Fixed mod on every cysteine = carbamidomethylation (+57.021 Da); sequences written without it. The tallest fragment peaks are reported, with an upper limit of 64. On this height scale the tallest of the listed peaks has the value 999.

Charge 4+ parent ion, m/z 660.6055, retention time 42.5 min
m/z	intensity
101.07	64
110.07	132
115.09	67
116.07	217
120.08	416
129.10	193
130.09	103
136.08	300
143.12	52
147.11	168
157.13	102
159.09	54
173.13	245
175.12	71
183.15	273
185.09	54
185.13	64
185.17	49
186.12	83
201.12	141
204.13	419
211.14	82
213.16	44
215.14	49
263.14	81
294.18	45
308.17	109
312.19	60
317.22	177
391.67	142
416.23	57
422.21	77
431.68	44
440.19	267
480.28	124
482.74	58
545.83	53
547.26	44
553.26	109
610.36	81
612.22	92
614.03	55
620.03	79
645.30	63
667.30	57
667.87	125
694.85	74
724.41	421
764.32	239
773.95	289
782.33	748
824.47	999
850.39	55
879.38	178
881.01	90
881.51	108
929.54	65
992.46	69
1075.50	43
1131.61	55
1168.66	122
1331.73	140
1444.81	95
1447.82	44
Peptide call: GLHNMGGDPITVIDEIRDLLYIGK, probability 0.99
Modifications: none; Monoisotopic mass: 2638.3789 Da; Mass error: +5.3 ppm; Matched intensity: 78%; Order not fixed by the main ion series: G1-H3, I16-L20
Annotation: y1 147.11 | y2 204.13 | y3 317.22 | y4 480.28 | y9++ 545.83 | y10++ 610.36 | y11++ 667.87 | y12 1447.82 | y12++ 724.41 | y13++ 773.95 | y14++ 824.47 | y15++ 881.01 | y16++ 929.54 | y16+++ 620.03 | b3 308.17 | b4 422.21 | b5 553.26 | b7 667.30 | b8 782.33 | b8++ 391.67 | b9 879.38 | b9++ 440.19 | b10 992.46 | b11++ 547.26 | y1-H2O 129.10 | y1-NH3 130.09 | y2-H2O 186.12 | b8-H2O 764.32 | b9-NH3++ 431.68 | b11-H2O 1075.50 | a2 143.12 | int TV-CO 173.13 | int PI-CO 183.15 | int VI-CO 185.17 | int TV 201.12 | int PI 211.14 | int VI 213.16 | int IT 215.14 | int PIT-H2O 294.18 | int PIT 312.19 | imm(H) 110.07 | imm(Y) 136.08 | y15++ isotope 881.51

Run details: Species: Homo sapiens. The sample: material: blood plasma. The fragmentation method was HCD.